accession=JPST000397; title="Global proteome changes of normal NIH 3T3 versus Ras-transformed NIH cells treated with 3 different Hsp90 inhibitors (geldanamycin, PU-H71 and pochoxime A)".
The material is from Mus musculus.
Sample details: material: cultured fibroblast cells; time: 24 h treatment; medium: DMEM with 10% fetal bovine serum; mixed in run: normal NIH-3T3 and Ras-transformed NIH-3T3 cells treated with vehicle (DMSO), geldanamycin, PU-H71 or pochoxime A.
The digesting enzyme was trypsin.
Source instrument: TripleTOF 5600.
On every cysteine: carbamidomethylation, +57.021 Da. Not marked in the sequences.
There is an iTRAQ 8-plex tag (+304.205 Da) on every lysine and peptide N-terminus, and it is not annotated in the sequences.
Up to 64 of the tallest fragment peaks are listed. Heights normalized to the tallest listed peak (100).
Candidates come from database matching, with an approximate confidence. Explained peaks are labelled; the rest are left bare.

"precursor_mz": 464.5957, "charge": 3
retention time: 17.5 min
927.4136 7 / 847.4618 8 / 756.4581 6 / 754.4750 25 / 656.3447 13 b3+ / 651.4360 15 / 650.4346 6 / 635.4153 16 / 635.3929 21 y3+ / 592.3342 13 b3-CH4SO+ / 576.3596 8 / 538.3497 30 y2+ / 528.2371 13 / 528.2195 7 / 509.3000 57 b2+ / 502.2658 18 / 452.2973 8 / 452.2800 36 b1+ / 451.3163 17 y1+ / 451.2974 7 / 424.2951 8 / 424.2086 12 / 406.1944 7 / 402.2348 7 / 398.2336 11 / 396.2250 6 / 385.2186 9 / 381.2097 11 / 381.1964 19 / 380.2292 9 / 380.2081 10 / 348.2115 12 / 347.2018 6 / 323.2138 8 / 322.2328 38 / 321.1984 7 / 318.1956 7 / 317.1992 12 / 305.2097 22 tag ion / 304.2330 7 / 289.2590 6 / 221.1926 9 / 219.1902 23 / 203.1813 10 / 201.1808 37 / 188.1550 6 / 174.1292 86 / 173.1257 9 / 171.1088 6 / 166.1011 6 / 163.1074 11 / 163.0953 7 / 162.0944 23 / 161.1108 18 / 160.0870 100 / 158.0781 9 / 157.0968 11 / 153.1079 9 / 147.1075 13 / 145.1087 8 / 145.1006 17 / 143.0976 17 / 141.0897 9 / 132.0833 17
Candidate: FGM(+15.99)TPSK
Certainty: 0.99
Calculated monoisotopic mass: 1390.7740 Da
Precursor mass error: -6.3 ppm
Bonds covered: 6 of 6
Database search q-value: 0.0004
Taxon: Mus musculus
Precursor neutral mass: 1390.765 Da
Residues whose order the peaks leave open: none